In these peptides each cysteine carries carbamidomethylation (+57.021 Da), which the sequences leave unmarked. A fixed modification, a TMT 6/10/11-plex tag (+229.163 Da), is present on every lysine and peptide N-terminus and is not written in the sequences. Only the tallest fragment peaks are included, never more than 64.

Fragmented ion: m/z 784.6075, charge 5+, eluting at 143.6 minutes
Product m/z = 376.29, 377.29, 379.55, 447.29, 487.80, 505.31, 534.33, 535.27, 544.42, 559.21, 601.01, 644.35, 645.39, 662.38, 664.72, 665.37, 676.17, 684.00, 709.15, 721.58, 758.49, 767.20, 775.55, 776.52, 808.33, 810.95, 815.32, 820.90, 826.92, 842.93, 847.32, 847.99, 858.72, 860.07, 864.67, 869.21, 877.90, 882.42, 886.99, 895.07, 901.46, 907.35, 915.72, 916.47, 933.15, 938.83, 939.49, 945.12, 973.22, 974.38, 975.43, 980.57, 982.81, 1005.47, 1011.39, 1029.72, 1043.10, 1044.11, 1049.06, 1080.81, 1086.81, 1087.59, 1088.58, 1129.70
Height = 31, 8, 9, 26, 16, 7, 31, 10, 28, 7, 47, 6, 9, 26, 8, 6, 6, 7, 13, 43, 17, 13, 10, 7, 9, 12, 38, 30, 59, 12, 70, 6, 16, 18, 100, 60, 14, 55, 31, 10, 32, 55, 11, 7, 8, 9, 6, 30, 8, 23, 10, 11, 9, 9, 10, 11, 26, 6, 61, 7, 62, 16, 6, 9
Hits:
* DDVAQTDLLQIDPNFGSKEDFDSLLQSAK with a sodium ion in place of a proton (+21.982 Da) (unlocalised), 0.40
Annotation:
376.29: y1
447.29: y2
534.33: y3
662.38: y4
775.55: y5
826.92: y18+++
864.67: y19+++
907.35: y20+++
945.12: y21+++
982.81: y22+++
559.21: b3
974.38: b7
721.58: b11++
644.35: y4-H2O
645.39: y4-NH3
758.49: y5-NH3 or b5
377.29: y1 isotope
535.27: y3 isotope
975.43: b7 isotope

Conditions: Taxon: Homo sapiens. Sample details: fraction: 5. The proteins were cleaved with trypsin. Which instrument and fragmentation? Orbitrap Fusion Lumos and CID. Fragment tolerance: 0.5 m/z.